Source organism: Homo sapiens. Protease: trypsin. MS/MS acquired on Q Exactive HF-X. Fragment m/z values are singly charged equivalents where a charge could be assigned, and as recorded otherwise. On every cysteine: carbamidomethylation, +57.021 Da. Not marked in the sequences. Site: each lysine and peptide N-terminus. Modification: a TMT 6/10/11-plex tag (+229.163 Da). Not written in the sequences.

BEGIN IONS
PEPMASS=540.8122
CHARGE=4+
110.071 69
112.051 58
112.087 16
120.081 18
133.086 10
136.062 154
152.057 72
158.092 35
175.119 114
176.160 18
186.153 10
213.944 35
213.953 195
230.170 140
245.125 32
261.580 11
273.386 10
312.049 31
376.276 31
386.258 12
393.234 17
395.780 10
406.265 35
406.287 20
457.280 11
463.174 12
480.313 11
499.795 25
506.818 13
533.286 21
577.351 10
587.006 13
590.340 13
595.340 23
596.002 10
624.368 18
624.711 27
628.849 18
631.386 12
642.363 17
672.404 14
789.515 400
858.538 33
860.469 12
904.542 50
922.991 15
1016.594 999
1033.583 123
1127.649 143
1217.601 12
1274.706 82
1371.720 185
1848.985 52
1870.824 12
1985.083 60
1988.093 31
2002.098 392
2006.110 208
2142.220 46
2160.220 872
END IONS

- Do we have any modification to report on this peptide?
  Yes, this peptide has deamidation on N7.

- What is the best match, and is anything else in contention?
  YYKVDEN[Deamidated]GKISR
Confidence: 99%
Runners-up: none in contention

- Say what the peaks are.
  175.119 [y1], 789.515 [y5], 904.542 [y6], 1033.583 [y7], 393.234 [b1], 457.280 [b3(2+)], 506.818 [b4(2+)], 1127.649 [b5], 628.849 [b6(2+)], 1371.720 [b7], 596.002 [b9(3+)], 158.092 [y1-NH3], 245.125 [y2-NH3], 386.258 [y5-H2O(2+)], 2160.220 [precursor], 112.087 [R-NH3 immonium], 230.170 [intact tag]